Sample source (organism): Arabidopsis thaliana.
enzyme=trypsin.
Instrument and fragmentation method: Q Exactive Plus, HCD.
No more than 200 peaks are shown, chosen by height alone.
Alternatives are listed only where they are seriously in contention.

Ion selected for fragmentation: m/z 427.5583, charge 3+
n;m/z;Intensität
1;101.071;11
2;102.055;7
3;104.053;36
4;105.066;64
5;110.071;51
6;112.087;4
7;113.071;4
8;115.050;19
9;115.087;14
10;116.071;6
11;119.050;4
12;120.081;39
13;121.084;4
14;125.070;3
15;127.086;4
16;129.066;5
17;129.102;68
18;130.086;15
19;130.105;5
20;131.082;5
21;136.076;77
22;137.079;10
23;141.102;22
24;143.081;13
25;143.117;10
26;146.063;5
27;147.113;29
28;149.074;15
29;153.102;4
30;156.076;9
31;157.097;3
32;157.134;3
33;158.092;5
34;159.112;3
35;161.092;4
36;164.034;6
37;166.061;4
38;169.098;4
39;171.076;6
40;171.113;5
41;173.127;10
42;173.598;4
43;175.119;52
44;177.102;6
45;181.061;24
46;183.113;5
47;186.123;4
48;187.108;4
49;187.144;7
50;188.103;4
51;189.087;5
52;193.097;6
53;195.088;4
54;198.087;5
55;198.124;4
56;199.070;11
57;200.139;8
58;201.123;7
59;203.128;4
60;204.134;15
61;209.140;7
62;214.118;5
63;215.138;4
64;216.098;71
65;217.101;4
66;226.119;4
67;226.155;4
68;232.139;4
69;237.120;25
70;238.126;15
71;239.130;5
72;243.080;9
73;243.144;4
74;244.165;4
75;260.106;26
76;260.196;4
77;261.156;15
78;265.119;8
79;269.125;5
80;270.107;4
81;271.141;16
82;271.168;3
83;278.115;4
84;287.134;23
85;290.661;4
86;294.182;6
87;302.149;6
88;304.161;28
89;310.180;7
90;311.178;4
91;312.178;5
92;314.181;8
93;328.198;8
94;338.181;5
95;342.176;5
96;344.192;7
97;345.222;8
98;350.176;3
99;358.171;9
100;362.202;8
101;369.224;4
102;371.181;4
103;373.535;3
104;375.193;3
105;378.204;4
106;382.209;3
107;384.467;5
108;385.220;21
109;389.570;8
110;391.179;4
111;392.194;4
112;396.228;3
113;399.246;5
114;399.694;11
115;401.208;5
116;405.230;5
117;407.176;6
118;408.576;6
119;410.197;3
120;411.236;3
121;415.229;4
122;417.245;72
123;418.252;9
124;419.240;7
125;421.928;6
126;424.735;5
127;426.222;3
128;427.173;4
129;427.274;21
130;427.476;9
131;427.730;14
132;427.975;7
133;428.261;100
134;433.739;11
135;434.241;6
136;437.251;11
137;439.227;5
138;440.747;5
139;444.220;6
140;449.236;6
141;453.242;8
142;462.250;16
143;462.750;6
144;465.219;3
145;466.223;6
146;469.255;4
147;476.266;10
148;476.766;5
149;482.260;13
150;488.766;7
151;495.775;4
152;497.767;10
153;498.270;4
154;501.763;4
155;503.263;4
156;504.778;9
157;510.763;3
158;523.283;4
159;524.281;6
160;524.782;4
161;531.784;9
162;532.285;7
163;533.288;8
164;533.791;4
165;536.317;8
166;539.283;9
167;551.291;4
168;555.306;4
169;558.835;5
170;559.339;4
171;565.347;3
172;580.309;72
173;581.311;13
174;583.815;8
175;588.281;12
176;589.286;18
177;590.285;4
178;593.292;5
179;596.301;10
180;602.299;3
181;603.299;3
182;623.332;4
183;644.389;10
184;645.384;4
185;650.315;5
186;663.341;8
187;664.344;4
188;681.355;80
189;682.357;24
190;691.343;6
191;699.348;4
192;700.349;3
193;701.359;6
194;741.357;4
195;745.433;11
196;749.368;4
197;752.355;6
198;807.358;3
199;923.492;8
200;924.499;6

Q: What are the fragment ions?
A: 175.119 y1 +R, 304.161 y2 +E, 417.245 y3 +L, 580.309 y4 +Y, 681.355 y5 +T, 923.492 y6 +K[GG], 462.250 y6(2+), 497.767 y7(2+) +A, 533.288 y8(2+) +A, 216.098 b2 +SQ, 287.134 b3 +A, 358.171 b4 +A, 701.359 b6 +K[GG]T, 158.092 y1-NH3, 663.341 y5-H2O, 453.242 y6-H2O(2+), 488.766 y7-H2O(2+), 524.281 y8-H2O(2+), 198.087 b2-H2O, 199.070 b2-NH3, 269.125 b3-H2O, 270.107 b3-NH3, 342.176 b6-H2O(2+), 188.103 a2, 271.141 internal QAA, 378.204 internal TYL, 385.220 internal AAK[GG], 415.229 internal AK[GG]T, 101.071 Imm-Q, 102.055 Imm-E, 112.087 Imm-R-NH3, 136.076 Imm-Y, 137.079 Imm-Y iso1, 217.101 b2 iso1, 418.252 y3 iso1, 462.750 y6(2+) iso1, 498.270 y7(2+) iso1, 524.782 y8-H2O(2+) iso1, 533.791 y8(2+) iso1, 581.311 y4 iso1, 664.344 y5-H2O iso1, 682.357 y5 iso1, 924.499 y6 iso1

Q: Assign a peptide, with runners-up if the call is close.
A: SQAAK[GG]TYLER, confident

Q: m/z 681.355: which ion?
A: m/z: 681.355 | Ion: y5 | Description: the last 5 residues (TYLER), charge 1+

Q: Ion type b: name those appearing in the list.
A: b2, b3, b4 and b6.

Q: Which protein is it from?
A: Proteasome subunit alpha type-1-A (PAF1, P34066), residues 165 to 174 (not unique: other genes encoding it, 3).

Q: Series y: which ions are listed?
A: y1, y2, y3, y4, y5, y6, y7 and y8.